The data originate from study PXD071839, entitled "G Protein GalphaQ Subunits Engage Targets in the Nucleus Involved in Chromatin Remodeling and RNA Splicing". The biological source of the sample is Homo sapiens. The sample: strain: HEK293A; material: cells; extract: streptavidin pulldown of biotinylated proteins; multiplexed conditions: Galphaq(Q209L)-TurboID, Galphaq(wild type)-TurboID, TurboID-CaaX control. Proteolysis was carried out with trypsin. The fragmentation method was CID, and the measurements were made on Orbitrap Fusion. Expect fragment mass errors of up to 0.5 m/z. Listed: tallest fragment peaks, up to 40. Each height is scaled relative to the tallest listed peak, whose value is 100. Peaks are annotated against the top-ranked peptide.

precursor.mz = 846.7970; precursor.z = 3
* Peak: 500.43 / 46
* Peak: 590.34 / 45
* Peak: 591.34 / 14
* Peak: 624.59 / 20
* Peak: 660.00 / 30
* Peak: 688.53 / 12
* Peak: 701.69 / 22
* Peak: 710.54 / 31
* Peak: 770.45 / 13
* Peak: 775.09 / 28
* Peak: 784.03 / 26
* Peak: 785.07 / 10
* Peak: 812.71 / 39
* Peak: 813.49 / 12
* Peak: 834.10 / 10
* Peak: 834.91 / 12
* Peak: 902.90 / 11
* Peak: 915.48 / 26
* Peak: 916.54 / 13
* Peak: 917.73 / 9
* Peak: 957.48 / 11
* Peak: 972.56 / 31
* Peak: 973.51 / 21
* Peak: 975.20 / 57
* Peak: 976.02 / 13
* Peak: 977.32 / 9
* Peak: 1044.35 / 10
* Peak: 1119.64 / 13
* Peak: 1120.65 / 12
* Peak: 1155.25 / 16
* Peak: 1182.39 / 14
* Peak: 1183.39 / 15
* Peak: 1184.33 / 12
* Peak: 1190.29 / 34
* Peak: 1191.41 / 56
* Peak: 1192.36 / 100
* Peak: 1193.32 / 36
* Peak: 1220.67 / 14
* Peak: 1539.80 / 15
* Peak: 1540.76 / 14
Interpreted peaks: b3^2+ (500.43), y5 (590.34), y5 13C (591.34), b5^2+ (624.59), b6^2+ (660.00), b7^2+ (710.54), y14^2+ (770.45), b8-H2O^2+ (775.09), b8^2+ (784.03), b9^2+ (812.71), y8 (915.48), y8 13C (916.54), y9 (972.56), y9 13C (973.51), b12^2+ (975.20), y16^2+ (1044.35), y10 (1119.64), y11 (1220.67), y14 (1539.80), y14 13C (1540.76)
Best match: (+304.21)-FK(+304.21)DFTATFGPLDSLNTR
Estimated confidence: confident, 99%
PTMs: a TMTpro tag on the N-terminus and a TMTpro tag on K2 | Molecular formula: C104[13C]14H182N24[15N]4O33 | Theoretical neutral mass: 2537.3775 Da | Mass error: -3.3 ppm | Matched intensity: 54% | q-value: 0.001 | Protein: Pyruvate carboxylase, mitochondrial (PC, P11498) | Protein positions: 1020-1036 | Termini: one end was not made by the enzyme